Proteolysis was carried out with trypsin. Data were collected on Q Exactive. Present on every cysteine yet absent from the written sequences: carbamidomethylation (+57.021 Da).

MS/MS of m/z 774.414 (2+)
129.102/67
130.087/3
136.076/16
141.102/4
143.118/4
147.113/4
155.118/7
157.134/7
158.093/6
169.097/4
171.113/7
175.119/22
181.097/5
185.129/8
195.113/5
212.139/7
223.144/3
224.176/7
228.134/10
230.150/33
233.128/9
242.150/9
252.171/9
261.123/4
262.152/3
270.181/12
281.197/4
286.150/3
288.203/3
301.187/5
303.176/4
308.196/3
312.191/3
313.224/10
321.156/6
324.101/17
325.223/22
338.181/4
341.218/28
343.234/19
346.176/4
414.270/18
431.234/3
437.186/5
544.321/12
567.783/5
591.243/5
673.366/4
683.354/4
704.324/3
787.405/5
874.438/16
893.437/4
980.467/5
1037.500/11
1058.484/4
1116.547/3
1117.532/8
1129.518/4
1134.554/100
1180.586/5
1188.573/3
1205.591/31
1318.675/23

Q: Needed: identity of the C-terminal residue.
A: Arginine, written R.

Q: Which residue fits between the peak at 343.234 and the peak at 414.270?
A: The gap is 71.036, which matches alanine (A), residue mass 71.037.

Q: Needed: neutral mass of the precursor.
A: Take the m/z, subtract 1.00728, multiply what remains by 2, and you get 1546.813 Da.

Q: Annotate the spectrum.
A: {"175.119": "y1+ +R", "303.176": "y2+ +Q", "431.234": "y3+ +Q", "544.321": "y4+ +L", "673.366": "y5+ +E", "787.405": "y6+ +N", "874.438": "y7+ +S", "1037.500": "y8+ +Y", "1134.554": "y9+ +P", "567.783": "y9++", "1205.591": "y10+ +A", "1318.675": "y11+ +L", "230.150": "b2+ +TK", "343.234": "b3+ +L", "414.270": "b4+ +A", "158.093": "y1-NH3+", "286.150": "y2-NH3+", "1116.547": "y9-H2O+", "1117.532": "y9-NH3+", "1188.573": "y10-NH3+", "212.139": "b2-H2O+", "325.223": "b3-H2O+", "141.102": "int(AP-CO)", "157.134": "int(LA-CO)", "169.097": "int(AP)", "185.129": "int(LA)", "233.128": "int(PY-CO)", "242.150": "int(LQ)", "261.123": "int(PY)", "313.224": "int(KLA)", "591.243": "int(PYSNE)", "704.324": "int(PYSNEL)", "136.076": "imm. Y"}

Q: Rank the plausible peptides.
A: {"TKLAPYSNELQQR": "almost certain, 99%"}